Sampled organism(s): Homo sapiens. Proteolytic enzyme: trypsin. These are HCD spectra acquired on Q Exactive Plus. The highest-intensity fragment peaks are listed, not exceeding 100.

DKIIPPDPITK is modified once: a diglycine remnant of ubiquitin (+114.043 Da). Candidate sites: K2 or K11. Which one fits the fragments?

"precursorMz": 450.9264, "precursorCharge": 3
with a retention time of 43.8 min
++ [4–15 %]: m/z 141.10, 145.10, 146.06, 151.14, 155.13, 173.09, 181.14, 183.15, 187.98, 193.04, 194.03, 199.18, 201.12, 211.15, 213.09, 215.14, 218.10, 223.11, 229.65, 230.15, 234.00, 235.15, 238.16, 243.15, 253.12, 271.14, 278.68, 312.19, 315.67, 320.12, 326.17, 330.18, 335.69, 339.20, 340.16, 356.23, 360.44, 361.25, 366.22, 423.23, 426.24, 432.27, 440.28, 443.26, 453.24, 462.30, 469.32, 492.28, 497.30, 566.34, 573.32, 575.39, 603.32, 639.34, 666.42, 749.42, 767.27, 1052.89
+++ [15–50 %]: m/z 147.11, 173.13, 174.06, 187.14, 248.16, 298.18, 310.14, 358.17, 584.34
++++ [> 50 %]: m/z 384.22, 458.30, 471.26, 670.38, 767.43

The ions y_4 at 458.30, b_3 at 471.26 and y_7 at 767.43 fit K2 and not K11. The modification resides on K2; written in full, DK[+114.0429]IIPPDPITK.

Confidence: 0.99
Labelled peaks: 147.11 [y_1], 248.16 [y_2], 361.25 [y_3], 458.30 [y_4], 229.65 [y_4^2+], 573.32 [y_5], 670.38 [y_6], 335.69 [y_6^2+], 767.43 [y_7], 384.22 [y_7^2+], 497.30 [y_9^2+], 358.17 [b_2], 471.26 [b_3], 584.34 [b_4], 230.15 [y_2-H2O], 749.42 [y_7-H2O], 340.16 [b_2-H2O], 453.24 [b_3-H2O], 566.34 [b_4-H2O], 443.26 [a_3], 183.15 [internal IP-CO], 187.14 [internal IT-CO], 211.15 [internal IP], 213.09 [internal PD], 215.14 [internal IT], 310.14 [internal PPD], 312.19 [internal PIT], 326.17 [internal DPI], 356.23 [internal K[+114.0429]I], 423.23 [internal IPPD], 469.32 [internal K[+114.0429]II]